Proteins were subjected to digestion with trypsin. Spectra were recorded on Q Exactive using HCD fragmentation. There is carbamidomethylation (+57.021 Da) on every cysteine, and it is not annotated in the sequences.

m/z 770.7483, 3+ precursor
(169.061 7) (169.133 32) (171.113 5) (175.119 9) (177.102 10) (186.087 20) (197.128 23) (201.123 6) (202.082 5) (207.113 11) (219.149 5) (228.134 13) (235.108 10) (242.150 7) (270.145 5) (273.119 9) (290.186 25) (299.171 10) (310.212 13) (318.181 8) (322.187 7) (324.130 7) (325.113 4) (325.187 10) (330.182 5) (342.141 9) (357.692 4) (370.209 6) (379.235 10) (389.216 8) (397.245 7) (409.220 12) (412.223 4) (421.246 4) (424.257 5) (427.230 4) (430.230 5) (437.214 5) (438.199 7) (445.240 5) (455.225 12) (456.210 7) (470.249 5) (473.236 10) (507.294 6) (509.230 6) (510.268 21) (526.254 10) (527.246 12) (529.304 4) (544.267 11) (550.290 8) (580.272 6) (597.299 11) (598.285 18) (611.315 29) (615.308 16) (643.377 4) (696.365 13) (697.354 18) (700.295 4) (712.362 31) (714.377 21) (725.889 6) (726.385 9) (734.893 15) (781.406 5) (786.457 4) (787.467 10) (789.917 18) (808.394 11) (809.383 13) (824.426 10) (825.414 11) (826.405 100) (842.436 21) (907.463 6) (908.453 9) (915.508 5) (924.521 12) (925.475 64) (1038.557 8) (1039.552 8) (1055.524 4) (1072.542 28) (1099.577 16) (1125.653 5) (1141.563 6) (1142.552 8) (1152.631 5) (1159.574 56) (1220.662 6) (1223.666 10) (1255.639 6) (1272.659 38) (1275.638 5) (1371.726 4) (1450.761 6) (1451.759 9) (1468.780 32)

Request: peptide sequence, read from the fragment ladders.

With a charge of 3+, the precursor at m/z 770.7483 amounts to 2309.223 Da as a neutral molecule.

y series read C-terminus first; origin at water plus a proton (19.018):
y1 175.119: +156.101 = R
y2 322.187: +147.068 = F
y3 409.220: +87.033 = S
y4 510.268: +101.048 = T
y5 611.315: +101.047 = T
y6 712.362: +101.047 = T
y7 826.405: +114.043 = N
y8 925.475: +99.070 = V
y9 1072.542: +147.067 = F
y10 1159.574: +87.032 = S
y11 1272.659: +113.085 = L/I
y12 1371.726: +99.067 = V
y13 1468.780: +97.054 = P
MH+ exceeds the last y ion by 841.45, corresponding to an unread stretch

Starting from a proton (1.007), the b series reads from the N-terminus:
b2 186.087: +185.080 = a gap consistent with A + N, or G + Q
b3 273.119: +87.032 = S
b5 473.236: +200.117 = a gap consistent with L/I + S, or T + V
b6 544.267: +71.031 = A
b7 615.308: +71.041 = A
b8 714.377: +99.069 = V
b9 842.436: +128.059 = Q
b11 1038.557: +196.121 = a gap consistent with P + V

These singly charged ions give only part of the sequence: <gap 185.080>S<gap 200.117>AAVQPVLSFVNTTTSFR. Read L as L or I.

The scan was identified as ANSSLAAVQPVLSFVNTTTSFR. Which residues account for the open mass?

185.080 Da is AN, whose residues add up to 185.080.
200.117 Da is SL, whose residues add up to 200.116.
Its calculated mass is 2309.202 Da, and the precursor gives 2309.223.

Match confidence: strong
Labelled peaks: {"826.41": "y7", "925.48": "y8", "1159.57": "y10", "1272.66": "y11", "169.13": "int. PV-CO", "1468.78": "y13", "712.36": "y6", "611.32": "y5", "1072.54": "y9", "197.13": "int. PV", "842.44": "b9", "714.38": "b8", "510.27": "y4", "186.09": "b2", "697.35": "b8-NH3", "598.29": "b7-NH3", "789.92": "y14-H2O^2", "615.31": "b7", "734.89": "y13^2", "310.21": "int. PVL", "228.13": "int. VQ", "809.38": "y7-NH3", "696.37": "b8-H2O", "409.22": "y3", "455.23": "b5-H2O", "527.25": "b6-NH3", "544.27": "b6", "207.11": "int. SF-CO", "825.41": "b9-NH3", "808.39": "y7-H2O", "597.30": "b7-H2O", "824.43": "b9-H2O", "325.19": "int. VQP", "235.11": "int. SF", "473.24": "b5", "299.17": "int. AVQ", "342.14": "b4-H2O", "175.12": "y1", "273.12": "b3", "908.45": "y8-NH3", "726.39": "y13-NH3^2", "1451.76": "y13-NH3", "1039.55": "b11 iso1", "1142.55": "y10-NH3", "1038.56": "b11", "242.15": "int. AAV", "169.06": "b2-NH3", "456.21": "b5-NH3", "397.25": "int. PVLS", "322.19": "y2", "1450.76": "y13-H2O", "370.21": "int. AAVQ", "1220.66": "b13-H2O", "725.89": "y13-H2O^2", "1141.56": "y10-H2O", "907.46": "y8-H2O", "201.12": "int. SL", "1255.64": "y11-NH3", "424.26": "int. VQPV", "171.11": "int. AV", "445.24": "a5", "202.08": "int. NS", "1055.52": "y9-NH3", "643.38": "int. PVLSFV", "1371.73": "y12"}